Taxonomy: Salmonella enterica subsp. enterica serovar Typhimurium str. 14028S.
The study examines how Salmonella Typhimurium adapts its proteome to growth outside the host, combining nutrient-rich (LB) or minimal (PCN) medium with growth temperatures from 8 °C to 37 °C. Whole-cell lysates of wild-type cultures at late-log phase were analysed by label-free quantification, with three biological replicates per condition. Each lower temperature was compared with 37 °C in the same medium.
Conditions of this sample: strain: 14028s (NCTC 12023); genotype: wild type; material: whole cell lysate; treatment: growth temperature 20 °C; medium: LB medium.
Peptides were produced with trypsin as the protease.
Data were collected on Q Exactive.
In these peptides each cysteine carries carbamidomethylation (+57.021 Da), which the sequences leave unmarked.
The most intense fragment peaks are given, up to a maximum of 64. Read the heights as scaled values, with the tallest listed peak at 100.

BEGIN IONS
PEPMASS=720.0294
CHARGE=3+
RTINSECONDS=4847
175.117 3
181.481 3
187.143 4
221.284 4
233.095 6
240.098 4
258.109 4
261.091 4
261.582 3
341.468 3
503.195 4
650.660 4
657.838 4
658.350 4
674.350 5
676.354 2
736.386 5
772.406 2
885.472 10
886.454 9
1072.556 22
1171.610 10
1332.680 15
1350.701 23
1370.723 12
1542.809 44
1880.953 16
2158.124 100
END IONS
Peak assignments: 886.454 (y7), 1072.556 (y9), 1370.723 (y12), 736.386 (y13(2+)), 1542.809 (y14), 885.472 (y16(2+)), 676.354 (y18(3+)), 261.091 (b2), 503.195 (b4), 1880.953 (y17-NH3), 233.095 (a2), 240.098 (EQ-H2O internal), 258.109 (EQ internal)
Candidates, best first:
1) MEQNIATAQVSVARPNWDK | 99%
Mods: none
Calculated mass: 2157.0637 Da
Backbone bonds with an ion: 9 of 18
Order taken from the database: A8-V10, S11-V12, A13-K19